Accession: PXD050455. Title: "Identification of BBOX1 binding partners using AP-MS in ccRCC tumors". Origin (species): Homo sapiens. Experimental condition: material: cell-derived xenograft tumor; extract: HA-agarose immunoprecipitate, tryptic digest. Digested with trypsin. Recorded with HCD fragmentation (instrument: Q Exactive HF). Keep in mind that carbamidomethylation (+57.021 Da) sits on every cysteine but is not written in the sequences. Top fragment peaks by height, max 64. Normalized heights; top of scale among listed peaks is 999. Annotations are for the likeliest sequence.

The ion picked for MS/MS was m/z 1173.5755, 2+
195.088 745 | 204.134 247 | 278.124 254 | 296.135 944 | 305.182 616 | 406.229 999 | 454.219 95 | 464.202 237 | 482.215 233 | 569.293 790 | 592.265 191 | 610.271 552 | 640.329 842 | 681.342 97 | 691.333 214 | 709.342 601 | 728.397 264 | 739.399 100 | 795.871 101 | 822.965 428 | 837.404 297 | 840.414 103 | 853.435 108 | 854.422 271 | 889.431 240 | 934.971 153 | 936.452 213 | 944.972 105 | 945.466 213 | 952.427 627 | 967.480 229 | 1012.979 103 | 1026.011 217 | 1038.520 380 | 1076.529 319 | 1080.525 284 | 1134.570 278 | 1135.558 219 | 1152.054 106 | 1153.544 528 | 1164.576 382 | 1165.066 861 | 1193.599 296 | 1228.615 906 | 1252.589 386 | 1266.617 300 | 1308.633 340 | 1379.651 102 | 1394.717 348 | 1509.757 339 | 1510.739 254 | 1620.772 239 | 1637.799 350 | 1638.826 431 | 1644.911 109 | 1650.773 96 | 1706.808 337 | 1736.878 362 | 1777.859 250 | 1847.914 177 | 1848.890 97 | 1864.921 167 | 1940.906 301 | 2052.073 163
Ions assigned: 204.134 y2 +GK; 305.182 y3 +T; 406.229 y4 +T; 569.293 y5 +Y; 640.329 y6 +A; 739.399 y7 +V; 853.435 y8 +N; 967.480 y9 +N; 1038.520 y10 +A; 1153.544 y11 +D; 1266.617 y12 +I; 1394.717 y13 +K; 1509.757 y14 +D; 1637.799 y15 +Q; 1736.878 y16 +V; 1864.921 y17 +Q; 1026.011 y18^2 +W; 1076.529 y19^2 +T; 195.088 b2 +GH; 296.135 b3 +T; 482.215 b4 +W; 610.271 b5 +Q; 709.342 b6 +V; 837.404 b7 +Q; 952.427 b8 +D; 1080.525 b9 +K; 1193.599 b10 +I; 1308.633 b11 +D; 1379.651 b12 +A; 1706.808 b15 +NNV; 1777.859 b16 +A; 889.431 b16^2; 1940.906 b17 +Y; 1620.772 y15-17; 1847.914 y17-17; 278.124 b3-18; 464.202 b4-18; 592.265 b5-18; 691.333 b6-18; 681.342 b12-18^2; 795.871 b14-17^2; 1012.979 b18-17^2; 454.219 a4; 1164.576 p-18^2; 1165.066 p-17^2
ID: GHTWQVQDKIDANNVAYTTGK
Estimated probability: 99%
Chemical formula: C102H156N30O34 | Calculated monoisotopic mass: 2345.1400 Da | Share of listed intensity explained: 77% | Backbone bonds with an ion: 18 of 20 | Protein match: Gamma-butyrobetaine dioxygenase (BBOX1, O75936) | Position in protein: 178-198 | Taxon: Homo sapiens | Precursor neutral mass: 2345.136 Da | Peptide ends: one end was not made by the enzyme